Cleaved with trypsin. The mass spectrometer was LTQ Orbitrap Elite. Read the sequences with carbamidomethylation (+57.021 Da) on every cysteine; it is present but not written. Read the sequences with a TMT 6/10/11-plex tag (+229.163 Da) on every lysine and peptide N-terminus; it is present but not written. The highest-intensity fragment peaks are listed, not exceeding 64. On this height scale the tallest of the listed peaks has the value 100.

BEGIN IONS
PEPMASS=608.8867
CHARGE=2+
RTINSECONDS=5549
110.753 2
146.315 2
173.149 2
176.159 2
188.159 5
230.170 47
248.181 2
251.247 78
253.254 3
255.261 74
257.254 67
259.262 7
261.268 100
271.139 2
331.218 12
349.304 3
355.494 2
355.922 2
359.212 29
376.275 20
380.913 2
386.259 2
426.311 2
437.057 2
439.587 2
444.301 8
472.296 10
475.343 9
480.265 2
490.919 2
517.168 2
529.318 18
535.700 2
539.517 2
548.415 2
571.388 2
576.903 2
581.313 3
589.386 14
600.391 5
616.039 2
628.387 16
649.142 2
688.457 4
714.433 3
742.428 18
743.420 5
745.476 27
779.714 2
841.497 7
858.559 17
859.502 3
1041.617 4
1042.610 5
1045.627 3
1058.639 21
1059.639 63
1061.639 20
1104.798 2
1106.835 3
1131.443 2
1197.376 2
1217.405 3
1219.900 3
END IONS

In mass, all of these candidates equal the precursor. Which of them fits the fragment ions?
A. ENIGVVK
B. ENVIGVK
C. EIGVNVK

C: EIGVNVK. Matched ions (b and y): 6 for A, 6 for B and 12 for C.

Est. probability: 0.99
Fragment ions:
- 230.170: whole tag
- 271.139: int(GVN)
- 331.218: a1
- 359.212: b1
- 376.275: y1
- 444.301: a2
- 472.296: b2
- 475.343: y2
- 529.318: b3
- 589.386: y3
- 600.391: a4
- 628.387: b4
- 688.457: y4
- 714.433: a5
- 742.428: b5
- 745.476: y5
- 841.497: b6
- 858.559: y6